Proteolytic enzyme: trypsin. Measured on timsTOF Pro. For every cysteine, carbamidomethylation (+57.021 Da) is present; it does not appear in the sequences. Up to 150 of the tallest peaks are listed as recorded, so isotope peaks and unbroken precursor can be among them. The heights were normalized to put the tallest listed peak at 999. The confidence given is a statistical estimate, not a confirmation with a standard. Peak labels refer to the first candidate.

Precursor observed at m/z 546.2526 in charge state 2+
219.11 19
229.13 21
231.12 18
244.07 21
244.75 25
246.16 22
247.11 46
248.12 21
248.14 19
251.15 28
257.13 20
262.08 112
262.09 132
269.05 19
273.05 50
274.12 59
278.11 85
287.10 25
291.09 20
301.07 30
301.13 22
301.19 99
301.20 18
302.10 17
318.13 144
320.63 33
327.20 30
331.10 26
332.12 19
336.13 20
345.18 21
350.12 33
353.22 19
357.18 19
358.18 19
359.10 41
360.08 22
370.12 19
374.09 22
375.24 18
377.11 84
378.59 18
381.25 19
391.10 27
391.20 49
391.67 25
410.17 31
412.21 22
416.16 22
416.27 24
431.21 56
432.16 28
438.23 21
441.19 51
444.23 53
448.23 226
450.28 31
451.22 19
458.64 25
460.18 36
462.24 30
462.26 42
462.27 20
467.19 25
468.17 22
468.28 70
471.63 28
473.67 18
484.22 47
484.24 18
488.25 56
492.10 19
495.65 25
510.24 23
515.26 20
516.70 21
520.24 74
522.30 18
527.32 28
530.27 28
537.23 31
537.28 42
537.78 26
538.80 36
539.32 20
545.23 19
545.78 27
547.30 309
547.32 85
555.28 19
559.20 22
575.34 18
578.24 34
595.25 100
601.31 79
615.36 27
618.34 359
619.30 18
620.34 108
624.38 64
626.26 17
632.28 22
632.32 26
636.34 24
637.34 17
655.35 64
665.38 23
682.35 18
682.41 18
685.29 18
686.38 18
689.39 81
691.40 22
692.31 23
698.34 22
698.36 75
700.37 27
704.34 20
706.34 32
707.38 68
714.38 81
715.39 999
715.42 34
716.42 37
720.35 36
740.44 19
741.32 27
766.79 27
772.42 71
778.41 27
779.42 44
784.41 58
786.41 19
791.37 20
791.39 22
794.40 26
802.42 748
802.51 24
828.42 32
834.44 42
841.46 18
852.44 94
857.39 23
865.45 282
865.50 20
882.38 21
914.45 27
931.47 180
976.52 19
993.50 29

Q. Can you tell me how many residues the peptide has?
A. 9 residues in total.

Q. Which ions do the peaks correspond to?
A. {"262.08": "a2", "274.12": "int LC", "318.13": "y2-NH3", "359.10": "b3-H2O", "377.11": "b3", "381.25": "int PAVL", "431.21": "y3-NH3", "448.23": "y3", "530.27": "y4-NH3", "601.31": "y5-NH3", "618.34": "y5", "626.26": "b6-H2O", "698.36": "y6-NH3", "715.39": "y6", "784.41": "y7-H2O", "802.42": "y7", "931.47": "y8"}

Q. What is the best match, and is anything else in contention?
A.
1. CESPAVLCR, 0.99

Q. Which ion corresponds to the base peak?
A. m/z 715.39: y6, the last 6 residues (PAVLCR), charge 1+.